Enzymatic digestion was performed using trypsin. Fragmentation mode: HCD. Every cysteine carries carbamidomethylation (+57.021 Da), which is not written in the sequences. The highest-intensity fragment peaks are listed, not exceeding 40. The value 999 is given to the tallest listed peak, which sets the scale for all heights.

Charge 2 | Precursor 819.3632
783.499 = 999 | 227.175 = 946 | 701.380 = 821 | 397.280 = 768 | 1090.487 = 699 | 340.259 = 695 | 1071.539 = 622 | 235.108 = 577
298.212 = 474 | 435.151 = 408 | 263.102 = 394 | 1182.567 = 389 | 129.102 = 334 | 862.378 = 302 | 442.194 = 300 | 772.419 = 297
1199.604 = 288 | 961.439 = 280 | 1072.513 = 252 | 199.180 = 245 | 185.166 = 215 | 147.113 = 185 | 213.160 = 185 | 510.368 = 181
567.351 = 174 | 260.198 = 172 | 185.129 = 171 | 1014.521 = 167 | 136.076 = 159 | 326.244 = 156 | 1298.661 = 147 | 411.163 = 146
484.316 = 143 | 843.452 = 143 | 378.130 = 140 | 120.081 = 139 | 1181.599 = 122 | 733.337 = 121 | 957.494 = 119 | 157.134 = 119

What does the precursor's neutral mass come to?
Multiplying (m/z − 1.00728) by 2 gives a neutral mass of 1636.712 Da.

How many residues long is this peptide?
Residues: 14.

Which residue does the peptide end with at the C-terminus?
K (lysine).

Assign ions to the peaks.
y1 +K (147.113) | y6 (733.337) | y7 +E (862.378) | y8 +V (961.439) | y9 +E (1090.487) | b2 +DF (263.102) | b3 +D (378.130) | b4 +G (435.151) | y1-H2O (129.102) | a2 (235.108) | imm. F (120.081)

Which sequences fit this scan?
* DFDGIEVEDEENVK (firm, 99%)

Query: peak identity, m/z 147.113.
m/z 147.113, ion y1, the last residue (K), charge 1+.

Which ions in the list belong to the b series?
b2, b3 and b4.

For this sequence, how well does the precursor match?
The theoretical value, m/z 819.3625, yields a relative error of +0.9 ppm.